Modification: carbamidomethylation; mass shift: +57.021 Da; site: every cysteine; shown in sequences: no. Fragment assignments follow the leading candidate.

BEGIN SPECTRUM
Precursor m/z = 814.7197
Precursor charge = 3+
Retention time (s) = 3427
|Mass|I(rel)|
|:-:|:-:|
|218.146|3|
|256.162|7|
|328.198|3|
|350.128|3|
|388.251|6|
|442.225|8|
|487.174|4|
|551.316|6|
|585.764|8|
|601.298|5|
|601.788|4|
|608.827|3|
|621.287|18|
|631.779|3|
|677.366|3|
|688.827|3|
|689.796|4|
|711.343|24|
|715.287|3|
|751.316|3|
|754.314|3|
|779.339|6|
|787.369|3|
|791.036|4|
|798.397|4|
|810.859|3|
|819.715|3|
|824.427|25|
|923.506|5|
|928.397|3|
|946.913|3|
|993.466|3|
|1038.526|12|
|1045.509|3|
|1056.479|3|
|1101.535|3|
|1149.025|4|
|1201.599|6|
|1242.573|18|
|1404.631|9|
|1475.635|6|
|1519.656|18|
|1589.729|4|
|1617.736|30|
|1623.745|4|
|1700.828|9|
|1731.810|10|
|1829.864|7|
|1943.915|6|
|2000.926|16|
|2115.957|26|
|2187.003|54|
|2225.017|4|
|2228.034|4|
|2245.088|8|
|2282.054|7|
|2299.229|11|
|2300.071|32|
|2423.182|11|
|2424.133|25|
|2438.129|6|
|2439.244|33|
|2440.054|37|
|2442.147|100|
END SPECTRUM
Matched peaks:
218.146,y2 +AK
388.251,y4 +GI
551.316,y5 +Y
711.343,y6 +C
824.427,y7 +L
923.506,y8 +V
1038.526,y9 +D
1201.599,y10 +Y
601.298,y10++
1700.828,y15
1829.864,y16 +E
1943.915,y17 +N
2000.926,y18 +G
2115.957,y19 +D
2187.003,y20 +A
2300.071,y21 +I
791.036,y22+++ +A
256.162,b3 +AAI
442.225,b5 +AD
928.397,b10
1056.479,b11 +K
585.764,b12++ +N
621.287,b13++ +A
1404.631,b14 +Y
1519.656,b15 +D
1731.810,b17 +VL
2225.017,b21
2282.054,y21-H2O
751.316,b15-H2O++
2442.147,parent
Best match: AAIADGNEDAKNAYDVLCYGIAK, probability 99%
Calculated mass: 2441.1533 Da
Error: -6.6 ppm
Matched intensity: 63%
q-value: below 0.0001
Measured neutral mass: 2441.137 Da
Order not shown by the fragments: D9-A10, G20-I21, A22-K23

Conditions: Proteins were subjected to digestion with trypsin.